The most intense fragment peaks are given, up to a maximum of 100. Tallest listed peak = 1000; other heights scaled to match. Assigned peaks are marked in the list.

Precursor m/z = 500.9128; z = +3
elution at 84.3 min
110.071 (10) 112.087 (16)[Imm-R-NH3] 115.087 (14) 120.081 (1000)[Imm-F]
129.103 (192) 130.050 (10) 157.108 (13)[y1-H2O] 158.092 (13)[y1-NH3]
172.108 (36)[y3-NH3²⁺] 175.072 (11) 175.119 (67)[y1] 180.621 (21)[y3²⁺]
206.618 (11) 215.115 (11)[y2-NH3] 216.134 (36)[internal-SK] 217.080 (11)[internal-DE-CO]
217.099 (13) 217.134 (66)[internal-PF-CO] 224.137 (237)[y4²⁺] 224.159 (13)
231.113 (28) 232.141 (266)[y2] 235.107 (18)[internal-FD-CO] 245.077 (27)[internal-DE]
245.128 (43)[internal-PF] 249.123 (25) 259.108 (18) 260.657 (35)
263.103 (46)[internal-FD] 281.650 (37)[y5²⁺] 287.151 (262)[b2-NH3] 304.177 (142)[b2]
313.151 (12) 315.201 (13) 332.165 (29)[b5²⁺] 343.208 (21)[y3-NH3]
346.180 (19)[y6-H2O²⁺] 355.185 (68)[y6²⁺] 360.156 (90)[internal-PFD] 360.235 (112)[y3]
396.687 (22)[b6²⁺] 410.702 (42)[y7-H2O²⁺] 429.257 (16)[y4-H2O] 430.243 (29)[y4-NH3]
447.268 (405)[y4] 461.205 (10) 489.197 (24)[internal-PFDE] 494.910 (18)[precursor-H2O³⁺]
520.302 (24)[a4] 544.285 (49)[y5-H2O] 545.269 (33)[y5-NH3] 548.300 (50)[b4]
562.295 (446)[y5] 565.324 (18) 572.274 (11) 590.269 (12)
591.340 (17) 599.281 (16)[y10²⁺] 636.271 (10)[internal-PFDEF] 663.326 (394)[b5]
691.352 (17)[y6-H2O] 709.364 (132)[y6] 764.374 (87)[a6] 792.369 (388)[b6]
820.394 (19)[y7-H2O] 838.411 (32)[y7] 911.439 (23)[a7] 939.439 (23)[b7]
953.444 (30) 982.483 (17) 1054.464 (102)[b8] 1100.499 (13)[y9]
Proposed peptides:
1. FRPFDEFDSKGR | confident, 99%
Mods: none; Elemental formula: C68H97N19O20; Theoretical neutral mass: 1499.7157 Da; Backbone bonds with an ion: 10 of 11; Protein match: Uncharacterized protein (LtaPh_3300100, A0A640KW45); Protein positions: 100-111; Protein's organism: Leishmania tarentolae

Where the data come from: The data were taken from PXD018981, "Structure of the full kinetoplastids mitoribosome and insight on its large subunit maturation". The study covers Leishmania tarentolae and Trypanosoma cruzi cruzi. Protease: trypsin. Measured on Q Exactive.